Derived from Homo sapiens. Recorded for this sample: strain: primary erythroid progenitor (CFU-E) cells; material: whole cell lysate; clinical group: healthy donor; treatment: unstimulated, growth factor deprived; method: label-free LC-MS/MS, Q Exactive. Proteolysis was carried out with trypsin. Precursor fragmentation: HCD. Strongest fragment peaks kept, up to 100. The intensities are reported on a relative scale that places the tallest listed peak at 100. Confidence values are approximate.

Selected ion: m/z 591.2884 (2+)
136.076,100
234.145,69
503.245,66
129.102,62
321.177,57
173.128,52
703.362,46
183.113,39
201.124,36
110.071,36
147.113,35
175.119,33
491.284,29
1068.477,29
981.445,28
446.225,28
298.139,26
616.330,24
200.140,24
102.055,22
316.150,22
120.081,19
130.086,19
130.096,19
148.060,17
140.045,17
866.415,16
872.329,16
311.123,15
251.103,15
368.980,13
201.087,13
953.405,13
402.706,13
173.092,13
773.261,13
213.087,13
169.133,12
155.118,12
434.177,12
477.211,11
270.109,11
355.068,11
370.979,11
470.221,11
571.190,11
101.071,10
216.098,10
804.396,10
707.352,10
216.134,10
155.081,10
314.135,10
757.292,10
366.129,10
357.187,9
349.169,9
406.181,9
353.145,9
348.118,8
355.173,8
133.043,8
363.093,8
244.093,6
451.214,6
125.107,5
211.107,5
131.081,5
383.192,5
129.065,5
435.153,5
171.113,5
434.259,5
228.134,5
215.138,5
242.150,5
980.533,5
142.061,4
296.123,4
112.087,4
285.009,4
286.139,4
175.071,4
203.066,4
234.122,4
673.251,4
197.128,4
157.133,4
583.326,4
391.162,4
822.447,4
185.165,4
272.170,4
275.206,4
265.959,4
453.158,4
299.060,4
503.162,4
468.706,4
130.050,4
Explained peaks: 136.076 immonium Y, 234.145 y2, 503.245 y5, 129.102 y1-H2O, 173.128 a2, 703.362 y7, 183.113 b2-H2O, 201.124 b2, 147.113 y1, 1068.477 y10, 981.445 y9, 446.225 y4, 298.139 b3-H2O, 616.330 y6, 316.150 b3, 130.086 y1-NH3, 251.103 int YS, 213.087 int PN[Deamidated], 270.109 int GPN[Deamidated], 216.134 y2-H2O, 155.081 int GP, 366.129 int SDY, 349.169 y3, 348.118 int SDY-H2O, 383.192 int IGPN[Deamidated], 171.113 int IG, 175.071 int SD-CO, 203.066 int SD, 453.158 int SDYS
Suggested sequence: LSDYSIGPN[Deamidated]SK (0.99)
Monoisotopic mass: 1180.5612 Da
Precursor mass error: +0.9 ppm
Intensity explained: 52%
Bonds covered: 10 of 10
Protein match: Ubiquitin-like protein 4A (UBL4A, P11441)